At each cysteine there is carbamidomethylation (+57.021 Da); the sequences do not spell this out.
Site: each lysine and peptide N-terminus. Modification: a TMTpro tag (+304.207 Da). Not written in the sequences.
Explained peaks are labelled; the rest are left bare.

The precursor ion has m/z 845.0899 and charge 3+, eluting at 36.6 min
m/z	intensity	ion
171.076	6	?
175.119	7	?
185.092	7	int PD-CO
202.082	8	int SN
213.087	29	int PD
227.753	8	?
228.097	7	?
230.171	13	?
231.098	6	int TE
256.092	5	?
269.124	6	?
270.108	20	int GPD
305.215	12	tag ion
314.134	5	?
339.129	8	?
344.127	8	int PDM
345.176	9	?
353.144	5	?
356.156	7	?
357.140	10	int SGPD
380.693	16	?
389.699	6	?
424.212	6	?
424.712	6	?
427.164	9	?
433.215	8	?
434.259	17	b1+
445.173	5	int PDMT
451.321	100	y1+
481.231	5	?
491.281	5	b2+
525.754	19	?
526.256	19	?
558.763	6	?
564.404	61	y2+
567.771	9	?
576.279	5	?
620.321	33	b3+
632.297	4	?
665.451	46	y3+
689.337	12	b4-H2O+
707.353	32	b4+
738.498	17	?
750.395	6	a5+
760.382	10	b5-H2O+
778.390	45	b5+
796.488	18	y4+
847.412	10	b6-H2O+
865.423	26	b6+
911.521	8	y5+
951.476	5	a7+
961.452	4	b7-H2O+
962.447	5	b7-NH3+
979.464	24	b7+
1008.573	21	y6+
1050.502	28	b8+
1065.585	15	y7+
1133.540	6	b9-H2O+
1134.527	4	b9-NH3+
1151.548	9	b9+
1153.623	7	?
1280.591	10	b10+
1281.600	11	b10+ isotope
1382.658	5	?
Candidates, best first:
1. EGESASNATETSGPDMTIK, 0.99
Modifications: only the fixed ones
Chemical formula: C92[13C]14H175N23[15N]4O41S
Bond coverage: 17 of 18
Source protein: PALM2-AKAP2 fusion protein (PALM2AKAP2, Q9Y2D5)
Residues: 176-194
Measured neutral mass: 2532.248 Da
Order taken from the database: T11-S12

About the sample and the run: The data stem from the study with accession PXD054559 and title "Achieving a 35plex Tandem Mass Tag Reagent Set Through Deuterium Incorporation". Species sampled: Homo sapiens. Sample details: material: cells. Protein digestion was performed with trypsin. The fragments were produced by HCD.